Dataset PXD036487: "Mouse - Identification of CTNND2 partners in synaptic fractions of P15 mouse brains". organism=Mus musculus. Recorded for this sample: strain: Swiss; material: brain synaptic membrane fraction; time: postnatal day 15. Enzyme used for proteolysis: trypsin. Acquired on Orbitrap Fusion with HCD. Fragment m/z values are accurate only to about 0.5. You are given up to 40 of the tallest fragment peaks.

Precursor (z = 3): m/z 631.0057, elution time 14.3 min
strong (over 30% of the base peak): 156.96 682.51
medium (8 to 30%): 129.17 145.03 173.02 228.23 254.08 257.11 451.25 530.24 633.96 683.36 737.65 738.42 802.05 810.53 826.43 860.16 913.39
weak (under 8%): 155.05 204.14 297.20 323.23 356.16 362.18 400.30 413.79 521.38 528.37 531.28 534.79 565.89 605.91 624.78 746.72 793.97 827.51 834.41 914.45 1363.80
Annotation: a2+ (145.03); b2-H2O+ (155.05); b2+ (173.02); y2+ (204.14); b3-H2O+ (254.08); y4+ (362.18); b4+ (400.30); y9++ (413.79); y11++ (521.38); b5+ (528.37); y6+ (530.24); y6+ isotope (531.28); y14-H2O++ (624.78); y14++ (633.96); y15++ (682.51); y16-H2O++ or y16-NH3++ (737.65); b17++ (793.97); y17++ (810.53); y9+ (826.43); y9+ isotope (827.51); y18++ (860.16); y10+ (913.39); y10+ isotope (914.45); y15+ (1363.80)
Likeliest peptide: ATVQQPGPAKSPAQPAGTGK
Reliability: near certain, 99%
Mods: none | Theoretical neutral mass: 1889.9959 Da | Bonds covered: 12 of 19 | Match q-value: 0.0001 | Observed mass: 1889.995 Da